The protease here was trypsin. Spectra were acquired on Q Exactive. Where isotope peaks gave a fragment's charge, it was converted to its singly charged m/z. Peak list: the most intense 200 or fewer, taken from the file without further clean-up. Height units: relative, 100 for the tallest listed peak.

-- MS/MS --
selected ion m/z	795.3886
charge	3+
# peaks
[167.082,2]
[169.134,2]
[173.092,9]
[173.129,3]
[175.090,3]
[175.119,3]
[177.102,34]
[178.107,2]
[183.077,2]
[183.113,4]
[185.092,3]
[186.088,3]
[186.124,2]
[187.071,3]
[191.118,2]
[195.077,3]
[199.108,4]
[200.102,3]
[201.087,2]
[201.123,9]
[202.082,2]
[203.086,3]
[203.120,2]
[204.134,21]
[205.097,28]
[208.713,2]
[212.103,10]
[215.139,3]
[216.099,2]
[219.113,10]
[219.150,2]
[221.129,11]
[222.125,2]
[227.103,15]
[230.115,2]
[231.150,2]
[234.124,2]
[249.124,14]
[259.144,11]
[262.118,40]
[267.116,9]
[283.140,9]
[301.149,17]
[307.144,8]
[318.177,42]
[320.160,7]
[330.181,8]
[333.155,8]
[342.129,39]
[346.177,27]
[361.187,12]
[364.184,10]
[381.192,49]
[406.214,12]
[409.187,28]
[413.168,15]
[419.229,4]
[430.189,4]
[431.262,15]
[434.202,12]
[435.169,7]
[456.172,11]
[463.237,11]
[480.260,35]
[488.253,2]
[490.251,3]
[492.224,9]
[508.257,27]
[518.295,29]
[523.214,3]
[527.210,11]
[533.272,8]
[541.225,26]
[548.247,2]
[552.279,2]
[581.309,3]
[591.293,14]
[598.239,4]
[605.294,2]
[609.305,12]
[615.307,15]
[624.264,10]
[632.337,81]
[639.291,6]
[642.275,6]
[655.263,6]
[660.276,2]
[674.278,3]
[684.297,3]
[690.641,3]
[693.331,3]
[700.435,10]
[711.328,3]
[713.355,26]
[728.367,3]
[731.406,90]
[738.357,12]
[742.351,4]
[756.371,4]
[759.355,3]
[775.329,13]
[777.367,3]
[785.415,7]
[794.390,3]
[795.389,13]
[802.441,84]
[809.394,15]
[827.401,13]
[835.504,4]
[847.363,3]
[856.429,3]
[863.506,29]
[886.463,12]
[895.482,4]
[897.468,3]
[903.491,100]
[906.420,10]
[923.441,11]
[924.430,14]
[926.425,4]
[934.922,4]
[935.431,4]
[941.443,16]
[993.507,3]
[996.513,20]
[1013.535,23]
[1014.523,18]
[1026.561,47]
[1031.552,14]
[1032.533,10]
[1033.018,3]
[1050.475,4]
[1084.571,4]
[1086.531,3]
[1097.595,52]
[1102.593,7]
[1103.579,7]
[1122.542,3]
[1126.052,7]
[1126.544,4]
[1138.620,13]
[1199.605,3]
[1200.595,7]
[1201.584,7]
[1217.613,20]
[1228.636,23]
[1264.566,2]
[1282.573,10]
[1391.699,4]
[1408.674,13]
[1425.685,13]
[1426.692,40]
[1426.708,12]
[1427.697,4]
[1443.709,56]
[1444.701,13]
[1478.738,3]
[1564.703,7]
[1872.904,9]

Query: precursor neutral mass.
Multiplying (m/z − 1.00728) by 3 gives a neutral mass of 2383.144 Da.

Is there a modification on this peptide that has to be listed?
None to report.

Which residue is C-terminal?
K (lysine).

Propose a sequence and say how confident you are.
GFGFVTFANPEDAQTAVNSLNGK (99%)

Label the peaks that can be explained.
204.134 (y2 +GK), 318.177 (y3 +N), 431.262 (y4 +L), 518.295 (y5 +S), 632.337 (y6 +N), 731.406 (y7 +V), 802.441 (y8 +A), 903.491 (y9 +T), 1031.552 (y10 +Q), 1102.593 (y11 +A), 1217.613 (y12 +D), 1443.709 (y14 +PE), 205.097 (b2 +GF), 262.118 (b3 +G), 409.187 (b4 +F), 508.257 (b5 +V), 609.305 (b6 +T), 756.371 (b7 +F), 827.401 (b8 +A), 1282.573 (b12), 186.124 (y2-H2O), 301.149 (y3-NH3), 615.307 (y6-NH3), 785.415 (y8-NH3), 886.463 (y9-NH3), 1013.535 (y10-H2O), 1014.523 (y10-NH3), 1084.571 (y11-H2O), 1199.605 (y12-H2O), 1200.595 (y12-NH3), 1426.692 (y14-NH3), 713.355 (y14-H2O++), 591.293 (b6-H2O), 738.357 (b7-H2O), 809.394 (b8-H2O), 923.441 (b9-H2O), 924.430 (b9-NH3), 1264.566 (b12-H2O), 1564.703 (b15-H2O), 177.102 (a2), 234.124 (a3), 381.192 (a4), 480.260 (a5), 581.309 (a6), 795.389 (parent+++), 173.092 (TA internal), 173.129 (VT-CO internal), 183.113 (VT-H2O internal), 186.088 (AN internal), 187.071 (DA internal), 191.118 (FA-CO internal), 199.108 (PE-CO internal), 200.102 (AQ internal), 201.123 (VT internal), 202.082 (NS internal), 212.103 (NP internal), 219.113 (FA internal), 221.129 (TF-CO internal), 227.103 (PE internal), 230.115 (QT internal), 249.124 (TF internal), 283.140 (ANP internal), 320.160 (TFA internal), 333.155 (FAN internal), 342.129 (PED internal), 413.168 (PEDA internal), 419.229 (VTFA internal), 434.202 (TFAN internal), 456.172 (NPED internal), 541.225 (PEDAQ internal), 642.275 (PEDAQT internal), 178.107 (a2 M+1), 1427.697 (y14-NH3 M+1), 1444.701 (y14 M+1)

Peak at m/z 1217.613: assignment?
Peak m/z 1217.613 -> y12: the last 12 residues (DAQTAVNSLNGK), charge 1+.

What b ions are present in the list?
b2, b3, b4, b5, b6, b7, b8 and b12.

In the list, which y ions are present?
y2, y3, y4, y5, y6, y7, y8, y9, y10, y11, y12 and y14.